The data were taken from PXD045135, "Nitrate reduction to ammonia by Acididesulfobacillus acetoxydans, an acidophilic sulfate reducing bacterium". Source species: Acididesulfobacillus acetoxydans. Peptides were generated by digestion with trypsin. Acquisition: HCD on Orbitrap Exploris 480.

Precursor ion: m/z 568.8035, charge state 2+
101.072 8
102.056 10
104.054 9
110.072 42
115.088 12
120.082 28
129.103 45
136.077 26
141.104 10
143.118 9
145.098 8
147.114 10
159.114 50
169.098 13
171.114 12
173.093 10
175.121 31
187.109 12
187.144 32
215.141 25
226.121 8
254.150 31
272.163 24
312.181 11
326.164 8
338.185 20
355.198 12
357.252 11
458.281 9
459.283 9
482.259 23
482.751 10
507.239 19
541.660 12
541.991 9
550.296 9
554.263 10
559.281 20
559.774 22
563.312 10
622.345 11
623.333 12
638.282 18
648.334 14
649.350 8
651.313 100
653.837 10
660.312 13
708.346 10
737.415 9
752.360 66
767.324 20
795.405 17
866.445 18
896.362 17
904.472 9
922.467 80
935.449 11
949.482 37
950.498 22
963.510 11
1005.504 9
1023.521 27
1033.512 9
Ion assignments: 175.121 = y1+, 338.185 = y2+, 554.263 = y4+, 651.313 = y5+, 326.164 = y5++, 752.360 = y6+, 922.467 = y8+, 1023.521 = y9+, 215.141 = b2+, 272.163 = b3+, 904.472 = y8-H2O+, 1005.504 = y9-H2O+, 254.150 = b3-H2O+, 187.144 = a2+, 102.056 = immonium E, 136.077 = immonium Y
Ranked matches:
1. LTGLTPSEYR	99%
Modifications: none | Precursor mass error: +4.5 ppm | Bond coverage: 8 of 9 | From protein: Stage 0 sporulation protein A homolog (DEACI_0415, A0A8S0W6N8) | Location: 542-551 | Order not shown by the fragments: S7-E8
Looks chimeric with: AGLEEMGGMSR, charge 2, m/z 569.26; its peaks: 507.239 = y5+, 638.282 = y6+, 767.324 = y7+, 896.362 = y8+